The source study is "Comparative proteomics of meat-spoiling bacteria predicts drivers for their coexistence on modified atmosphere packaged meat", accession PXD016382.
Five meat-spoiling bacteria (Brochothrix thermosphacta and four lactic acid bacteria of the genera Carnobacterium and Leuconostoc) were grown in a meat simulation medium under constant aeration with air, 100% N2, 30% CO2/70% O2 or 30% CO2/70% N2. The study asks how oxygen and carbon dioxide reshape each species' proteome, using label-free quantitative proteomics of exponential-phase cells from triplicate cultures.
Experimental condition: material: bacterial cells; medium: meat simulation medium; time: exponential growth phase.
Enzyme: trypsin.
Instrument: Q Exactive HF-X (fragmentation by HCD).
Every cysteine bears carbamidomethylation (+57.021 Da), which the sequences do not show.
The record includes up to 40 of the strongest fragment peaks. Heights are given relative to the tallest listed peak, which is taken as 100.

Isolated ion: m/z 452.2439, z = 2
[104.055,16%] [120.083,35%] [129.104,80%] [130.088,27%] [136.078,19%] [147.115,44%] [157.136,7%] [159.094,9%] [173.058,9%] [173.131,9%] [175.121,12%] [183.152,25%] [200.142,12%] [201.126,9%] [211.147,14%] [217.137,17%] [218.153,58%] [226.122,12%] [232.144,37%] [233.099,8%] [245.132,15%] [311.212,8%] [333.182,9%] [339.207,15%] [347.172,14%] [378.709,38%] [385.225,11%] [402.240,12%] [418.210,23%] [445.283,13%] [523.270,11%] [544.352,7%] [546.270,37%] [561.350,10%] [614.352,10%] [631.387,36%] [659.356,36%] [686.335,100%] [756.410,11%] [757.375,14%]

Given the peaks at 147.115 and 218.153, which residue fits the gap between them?
Spacing 71.038 -> alanine (A), residue mass 71.037.

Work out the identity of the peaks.
y1-H2O 129.104
y1-NH3 130.088
y1 147.115
W immonium 159.094
y2-H2O 200.142
y2-NH3 201.126
y2 218.153
y3 333.182
b3 385.225
b5 686.335
b6 757.375

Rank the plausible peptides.
IRDWDAK - fairly high

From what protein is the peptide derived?
Small ribosomal subunit protein uS3 (rpsC, A0AB35G0I9, Leuconostoc gelidum), residues 15 to 21; the same sequence is also encoded elsewhere (other genes: 3).

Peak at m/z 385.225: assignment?
mz=385.225; ion=b3; description=the first 3 residues (IRD), charge 1+

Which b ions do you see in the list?
b3, b5 and b6.